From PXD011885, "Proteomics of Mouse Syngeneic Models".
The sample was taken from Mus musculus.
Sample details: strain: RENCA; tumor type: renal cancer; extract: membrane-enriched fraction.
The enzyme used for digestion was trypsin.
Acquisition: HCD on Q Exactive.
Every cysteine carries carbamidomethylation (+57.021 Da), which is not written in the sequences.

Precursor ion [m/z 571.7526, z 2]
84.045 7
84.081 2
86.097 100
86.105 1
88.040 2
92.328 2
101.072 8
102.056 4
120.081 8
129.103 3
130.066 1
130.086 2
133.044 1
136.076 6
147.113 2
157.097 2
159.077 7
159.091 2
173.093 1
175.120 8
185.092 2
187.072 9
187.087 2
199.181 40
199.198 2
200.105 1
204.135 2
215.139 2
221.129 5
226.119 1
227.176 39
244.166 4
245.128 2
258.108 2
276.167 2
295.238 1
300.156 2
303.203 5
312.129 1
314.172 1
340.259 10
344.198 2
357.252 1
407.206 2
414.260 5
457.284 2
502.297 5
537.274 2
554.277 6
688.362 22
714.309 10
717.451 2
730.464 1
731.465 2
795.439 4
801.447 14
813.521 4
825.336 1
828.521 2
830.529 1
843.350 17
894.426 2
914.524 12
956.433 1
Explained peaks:
175.120,y1
276.167,y2
407.206,y3
554.277,y4
714.309,y5
843.350,y6
956.433,y7
187.072,b2
300.156,b3
825.336,y6-H2O
88.040,a1
159.077,a2
314.172,internal AIE
84.045,E-H2O immonium
86.097,L/I immonium
102.056,E immonium
120.081,F immonium
133.044,C(cam) immonium
Peptide candidates:
- DAIECFMTR - 0.99
Modified residues: only the fixed ones
Theoretical neutral mass: 1141.4896 Da
Bonds covered: 7 of 8
Protein: Alpha/beta hydrolase domain-containing protein 17B (Abhd17b, Q7M759)
Species: Mus musculus
Neutral mass: 1141.491 Da
Order not fixed by the main ion series: D1-A2
Looks chimeric with: ILLLGEAQVGK/2 at m/z 570.86, with y1 147.113, y2 204.135, b2 227.176, y3 303.203, b3 340.259, y5 502.297, y7 688.362, y8 801.447